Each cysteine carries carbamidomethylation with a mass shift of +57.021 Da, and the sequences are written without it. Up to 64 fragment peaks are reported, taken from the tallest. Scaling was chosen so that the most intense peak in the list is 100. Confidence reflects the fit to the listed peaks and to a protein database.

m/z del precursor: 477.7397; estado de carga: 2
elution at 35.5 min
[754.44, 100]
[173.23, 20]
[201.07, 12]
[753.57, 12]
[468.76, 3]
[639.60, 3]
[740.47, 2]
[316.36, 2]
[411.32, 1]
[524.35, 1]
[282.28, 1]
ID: SIDDLEEK[Label:13C(6)] [secure]
Intensity explained: 90% | Bond coverage: 5 of 7 | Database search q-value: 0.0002
What each peak is: y6 at 754.44, a2 at 173.23, b2 at 201.07, prec-H2O^2 at 468.76, y5 at 639.60, y3 at 411.32, y4 at 524.35, y2 at 282.28

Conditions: The sample was sourced from Mus musculus. Proteolysis: trypsin. Instrument = LTQ Orbitrap. Low-resolution MS/MS; allow 0.5 m/z on fragment masses.